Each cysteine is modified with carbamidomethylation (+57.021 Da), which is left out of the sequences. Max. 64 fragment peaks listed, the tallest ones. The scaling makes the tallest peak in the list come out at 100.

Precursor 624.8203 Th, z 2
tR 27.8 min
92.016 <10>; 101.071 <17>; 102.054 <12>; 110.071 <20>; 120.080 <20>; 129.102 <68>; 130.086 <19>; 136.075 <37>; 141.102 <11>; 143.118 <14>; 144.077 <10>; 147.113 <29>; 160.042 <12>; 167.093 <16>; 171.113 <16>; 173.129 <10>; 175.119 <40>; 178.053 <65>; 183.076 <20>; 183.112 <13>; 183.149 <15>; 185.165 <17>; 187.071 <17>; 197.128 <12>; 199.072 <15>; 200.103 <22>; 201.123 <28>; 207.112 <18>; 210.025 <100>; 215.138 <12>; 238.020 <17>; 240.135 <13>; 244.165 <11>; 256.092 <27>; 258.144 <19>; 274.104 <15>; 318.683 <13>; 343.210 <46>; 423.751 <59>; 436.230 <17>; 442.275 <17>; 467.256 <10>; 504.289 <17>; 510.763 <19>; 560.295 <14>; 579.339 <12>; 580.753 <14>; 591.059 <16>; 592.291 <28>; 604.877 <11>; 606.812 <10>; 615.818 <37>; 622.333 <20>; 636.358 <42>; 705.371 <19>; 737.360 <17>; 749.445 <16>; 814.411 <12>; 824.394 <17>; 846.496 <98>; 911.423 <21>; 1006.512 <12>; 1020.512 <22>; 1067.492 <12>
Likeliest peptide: (fo)-STGEPLGHVPAR
Match confidence: 85%
Competing matches: none found
PTMs: formylation on the N-terminus
Molecular formula: C53H85N17O18
Calculated mass: 1247.6258 Da
Cleavages seen: 8 of 11
Organism: Mus musculus
Observed mass: 1247.626 Da
Residues whose order the peaks leave open: S1-G3, P10-A11
Assignments: imm(E) (102.054); imm(H) (110.071); y1 (175.119); b2-18 (199.072); b3-18 (256.092); b3 (274.104); y6^2 (318.683); y3 (343.210); y8^2 (423.751); y4 (442.275); y5 (579.339); precursor-18^2 (615.818); y6 (636.358); y7 (749.445); y8 (846.496)

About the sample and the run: The material is from Mus musculus. The sample: material: keratinocytes; genotype: Cre-inducible TurboID-MAP3K1 transgenic. The protease here was trypsin. Spectra from Orbitrap Eclipse, fragmentation method HCD.